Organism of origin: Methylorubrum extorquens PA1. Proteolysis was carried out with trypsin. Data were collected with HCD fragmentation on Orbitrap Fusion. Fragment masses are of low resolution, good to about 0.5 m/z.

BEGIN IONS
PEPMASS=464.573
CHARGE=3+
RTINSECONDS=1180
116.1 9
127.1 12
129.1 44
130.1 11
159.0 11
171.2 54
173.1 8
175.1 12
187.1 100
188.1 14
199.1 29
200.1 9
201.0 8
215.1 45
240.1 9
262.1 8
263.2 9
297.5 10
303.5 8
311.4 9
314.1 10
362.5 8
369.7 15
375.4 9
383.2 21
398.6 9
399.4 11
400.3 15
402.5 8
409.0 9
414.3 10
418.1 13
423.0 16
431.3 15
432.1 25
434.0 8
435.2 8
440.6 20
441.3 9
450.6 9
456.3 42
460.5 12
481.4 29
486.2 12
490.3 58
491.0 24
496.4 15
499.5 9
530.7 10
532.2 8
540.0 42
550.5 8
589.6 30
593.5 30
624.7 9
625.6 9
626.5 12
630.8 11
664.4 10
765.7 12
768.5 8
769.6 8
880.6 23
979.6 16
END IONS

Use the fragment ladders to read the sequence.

The precursor at m/z 464.573, charge 3+, has a neutral mass of 1390.697 Da.

y series, read from the C-terminus, beginning at water plus a proton (19.018):
y1 175.1: +156.1 = R
y2 262.1: +87.0 = S
y3 399.4: +137.3 = H
y4 456.3: +56.9 = G
y5 593.5: +137.2 = H
y6 664.4: +70.9 = A
y7 765.7: +101.3 = T
y8 880.6: +114.9 = D
y9 979.6: +99.0 = V
Delta (MH+ - last y): 412.1 = a gap that this step does not resolve

The steps fix {412.1}VDTAHGHSR, where a mass stands for residues that they leave open.

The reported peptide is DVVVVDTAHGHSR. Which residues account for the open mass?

- DVVV: calculated 412.232, observed 412.1
Calculated mass 1390.695 Da; observed 1390.697 Da.

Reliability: 99%
Matched peaks: 175.1 -> y1, 187.1 -> a2, 215.1 -> b2, 262.1 -> y2, 297.5 -> y5 2+, 383.2 -> y7 2+, 399.4 -> y3, 400.3 -> b8 2+, 456.3 -> y4, 490.3 -> y9 2+, 540.0 -> y10 2+, 589.6 -> y11 2+, 593.5 -> y5, 664.4 -> y6, 765.7 -> y7, 880.6 -> y8, 979.6 -> y9